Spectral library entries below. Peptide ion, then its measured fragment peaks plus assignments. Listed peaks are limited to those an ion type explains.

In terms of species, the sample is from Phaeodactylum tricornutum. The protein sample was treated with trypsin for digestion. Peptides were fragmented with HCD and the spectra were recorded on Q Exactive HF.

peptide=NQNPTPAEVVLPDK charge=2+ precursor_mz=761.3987
129.102 503 (y1-H2O)
130.086 150 (y1-NH3)
147.113 458 (y1)
225.098 78 (b2-H2O)
226.082 897 (b2-NH3)
243.109 1000 (b2)
262.140 78 (y2)
298.139 260 (PAE internal)
340.123 182 (b3-NH3)
357.151 271 (b3)
359.193 953 (y3)
397.209 404 (PAEV internal)
472.279 340 (y4)
595.305 221 (PTPAEV internal)
967.545 325 (y9)
1165.645 386 (y11)
Chance of being right: 99%

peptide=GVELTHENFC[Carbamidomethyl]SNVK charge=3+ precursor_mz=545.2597
102.055 100 (imm(E))
110.071 226 (imm(H))
120.081 582 (imm(F))
129.102 1000 (a2)
130.086 163 (y1-NH3)
133.043 22 (imm(C(cam)))
147.113 221 (y1)
157.096 137 (b2)
197.128 64 (LT-H2O internal)
201.123 69 (VE-CO internal)
215.139 127 (LT internal)
225.123 61 (EL-H2O internal)
229.118 23 (VE internal)
239.113 69 (TH internal)
243.134 23 (EL internal)
246.181 47 (y2)
262.118 135 (NF internal)
286.142 42 (b3)
447.256 66 (y4)
567.752 63 (y9++)
607.280 56 (y5)
868.401 66 (y7)
997.438 70 (y8)
Chance of being right: 99%

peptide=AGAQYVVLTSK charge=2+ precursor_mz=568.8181
129.066 285 (b2)
129.102 1000 (y1-H2O)
130.086 323 (y1-NH3)
136.076 583 (imm(Y))
147.113 896 (y1)
234.146 213 (y2)
257.125 170 (GAQ internal)
335.195 197 (y3)
448.275 214 (y4)
646.414 189 (y6)
809.472 179 (y7)
Chance of being right: 99%

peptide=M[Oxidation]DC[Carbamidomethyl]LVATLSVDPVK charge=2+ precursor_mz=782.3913
129.103 457 (y1-H2O)
130.086 301 (y1-NH3)
133.043 241 (imm(C(cam)))
147.113 602 (y1)
199.071 217 (b2-CH4SO)
245.058 79 (b2-H2O)
263.070 605 (b2)
343.234 1000 (y3)
359.099 137 (b3-CH4SO)
423.100 841 (b3)
458.261 301 (y4)
644.363 101 (y6)
757.444 69 (y7)
858.501 124 (y8)
929.527 627 (y9)
1028.593 285 (y10)
Chance of being right: 99%

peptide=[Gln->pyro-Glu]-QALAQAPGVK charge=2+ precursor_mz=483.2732
101.071 200 (imm(Q))
129.102 1000 (y1-H2O)
130.086 426 (y1-NH3)
147.113 612 (y1)
155.081 422 (a2)
183.076 151 (b2)
226.118 156 (APG internal)
228.171 136 (y2-H2O)
254.150 170 (PGV internal)
268.165 169 (a3)
296.162 412 (b3)
325.186 125 (APGV internal)
367.198 133 (b4)
400.256 983 (y4)
471.292 489 (y5)
582.321 289 (y6-NH3)
670.388 255 (y7)
Chance of being right: 99%